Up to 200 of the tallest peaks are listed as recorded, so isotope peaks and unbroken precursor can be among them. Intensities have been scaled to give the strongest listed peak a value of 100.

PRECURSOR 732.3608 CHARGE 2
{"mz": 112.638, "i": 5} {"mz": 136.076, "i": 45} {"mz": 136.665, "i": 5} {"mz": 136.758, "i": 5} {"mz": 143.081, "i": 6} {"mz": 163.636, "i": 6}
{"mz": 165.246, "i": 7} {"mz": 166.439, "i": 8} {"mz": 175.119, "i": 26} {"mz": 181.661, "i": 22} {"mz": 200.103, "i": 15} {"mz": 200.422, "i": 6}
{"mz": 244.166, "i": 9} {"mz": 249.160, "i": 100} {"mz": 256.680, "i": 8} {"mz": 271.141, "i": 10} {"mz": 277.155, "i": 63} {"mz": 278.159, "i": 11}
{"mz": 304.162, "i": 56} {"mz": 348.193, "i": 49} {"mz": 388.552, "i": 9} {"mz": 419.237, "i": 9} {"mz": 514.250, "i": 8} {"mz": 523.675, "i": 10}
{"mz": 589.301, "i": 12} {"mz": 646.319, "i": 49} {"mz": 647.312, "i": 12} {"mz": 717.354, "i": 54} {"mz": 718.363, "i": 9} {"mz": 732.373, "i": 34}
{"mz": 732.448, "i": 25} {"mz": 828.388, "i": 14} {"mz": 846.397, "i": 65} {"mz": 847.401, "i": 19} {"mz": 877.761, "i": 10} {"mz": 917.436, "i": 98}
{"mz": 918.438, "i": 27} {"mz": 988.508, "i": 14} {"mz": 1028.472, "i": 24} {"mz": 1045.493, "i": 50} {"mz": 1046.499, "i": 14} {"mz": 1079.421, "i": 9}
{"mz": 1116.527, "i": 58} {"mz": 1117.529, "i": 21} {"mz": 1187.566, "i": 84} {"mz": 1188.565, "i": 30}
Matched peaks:
a2+: 249.16
y9+: 917.44
y12+: 1187.57
y8+: 846.40
b2+: 277.16
y11+: 1116.53
y2+: 304.16
y7+: 717.35
y10+: 1045.49
b3+: 348.19
y6+: 646.32
immonium Y: 136.08
y12+ 13C: 1188.57
y9+ 13C: 918.44
y1+: 175.12
y10-NH3+: 1028.47
y11+ 13C: 1117.53
y8+ 13C: 847.40
int. AQ: 200.10
y8-H2O+: 828.39
y10+ 13C: 1046.50
y5+: 589.30
b2+ 13C: 278.16
int. AAQ: 271.14
y7+ 13C: 718.36
y10-H2O++: 514.25
int. AA: 143.08
Best candidate: YLAAQAEAGGIDER
ID confidence: 0.99
Chemical formula: C62H98N18O23 | Monoisotopic mass: 1462.7052 Da | Mass error: +1.2 ppm | Protein: XshC-Cox1 family protein (Rv0376c, O53711) | Location: 250-263 | Order taken from the database: Y1-L2, G10-D12

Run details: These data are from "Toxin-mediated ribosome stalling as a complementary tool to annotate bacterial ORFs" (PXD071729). Material from Mycobacterium tuberculosis H37Rv was analysed. The sample was digested using trypsin. For these measurements the instrument was Orbitrap Eclipse.